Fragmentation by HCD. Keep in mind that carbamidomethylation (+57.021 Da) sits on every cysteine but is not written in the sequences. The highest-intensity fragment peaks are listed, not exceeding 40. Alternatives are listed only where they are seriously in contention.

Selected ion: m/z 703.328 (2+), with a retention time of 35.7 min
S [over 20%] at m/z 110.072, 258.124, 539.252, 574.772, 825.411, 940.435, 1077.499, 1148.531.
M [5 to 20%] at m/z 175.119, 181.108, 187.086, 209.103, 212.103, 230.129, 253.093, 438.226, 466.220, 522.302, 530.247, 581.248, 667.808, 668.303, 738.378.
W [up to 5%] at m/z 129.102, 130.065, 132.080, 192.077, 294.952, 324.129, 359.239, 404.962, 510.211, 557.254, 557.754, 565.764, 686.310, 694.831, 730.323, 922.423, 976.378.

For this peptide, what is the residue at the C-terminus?
Arginine, written R.

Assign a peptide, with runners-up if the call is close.
1) AWAHDSSEYAIR (firm)

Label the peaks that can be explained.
{"110.072": "immonium H", "175.119": "y(1)", "181.108": "AH-CO internal", "209.103": "AH internal", "230.129": "a(2)", "253.093": "HD internal", "258.124": "b(2)", "324.129": "AHD internal", "359.239": "y(3)", "438.226": "a(4)", "466.220": "b(4)", "510.211": "WAHD internal", "522.302": "y(4)", "530.247": "y(9)-H2O++", "539.252": "y(9)++", "565.764": "y(10)-H2O++", "574.772": "y(10)++", "581.248": "b(5)", "667.808": "y(11)++", "738.378": "y(6)", "825.411": "y(7)", "922.423": "y(8)-H2O", "940.435": "y(8)", "1077.499": "y(9)", "1148.531": "y(10)"}

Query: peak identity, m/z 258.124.
m/z 258.124 is assigned as b(2), that is, the first 2 residues (AW), charge 1+.

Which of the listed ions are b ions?
b2, b4 and b5.

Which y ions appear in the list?
y1, y3, y4, y6, y7, y8, y9, y10 and y11.

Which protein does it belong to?
Coatomer subunit beta' (COPB2, P35606), residues 395 to 406.